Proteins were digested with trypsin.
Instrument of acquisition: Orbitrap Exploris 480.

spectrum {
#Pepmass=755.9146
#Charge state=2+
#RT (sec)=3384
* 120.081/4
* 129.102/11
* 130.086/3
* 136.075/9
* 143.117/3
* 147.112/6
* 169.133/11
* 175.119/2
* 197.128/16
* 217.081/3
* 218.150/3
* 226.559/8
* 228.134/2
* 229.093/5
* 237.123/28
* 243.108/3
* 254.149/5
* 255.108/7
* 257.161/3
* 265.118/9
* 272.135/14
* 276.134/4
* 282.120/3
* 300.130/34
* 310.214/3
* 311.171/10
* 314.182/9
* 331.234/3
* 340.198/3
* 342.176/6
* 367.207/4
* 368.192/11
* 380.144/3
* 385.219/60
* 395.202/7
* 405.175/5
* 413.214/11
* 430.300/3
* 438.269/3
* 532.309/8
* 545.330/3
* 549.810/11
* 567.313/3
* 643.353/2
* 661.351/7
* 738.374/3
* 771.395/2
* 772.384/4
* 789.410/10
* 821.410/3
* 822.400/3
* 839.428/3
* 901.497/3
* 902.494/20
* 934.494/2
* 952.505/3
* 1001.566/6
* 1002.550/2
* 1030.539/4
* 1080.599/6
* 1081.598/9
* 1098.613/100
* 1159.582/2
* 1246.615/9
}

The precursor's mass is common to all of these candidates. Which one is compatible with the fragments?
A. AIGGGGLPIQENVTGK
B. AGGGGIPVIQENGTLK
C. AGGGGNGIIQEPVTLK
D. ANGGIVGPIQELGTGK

Answer B: AGGGGIPVIQENGTLK. Matched ions (b and y): 4 for A, 11 for B, 3 for C and 6 for D.

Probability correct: 0.99
Marked peaks: y1 147.112, y5 532.309, y6 661.351, y7 789.410, y8 902.494, y9 1001.566, y10 1098.613, y10++ 549.810, b4 243.108, b5 300.130, b6 413.214, y1-H2O 129.102, y1-NH3 130.086, y7-H2O 771.395, y7-NH3 772.384, y10-H2O 1080.599, b5-H2O 282.120, b6-H2O 395.202, a5 272.135, a6 385.219, internal PV-CO 169.133, internal PV 197.128, internal GGI 228.134, internal GGGG 229.093, internal IPV 310.214, internal PVIQ 438.269, internal PVIQE 567.313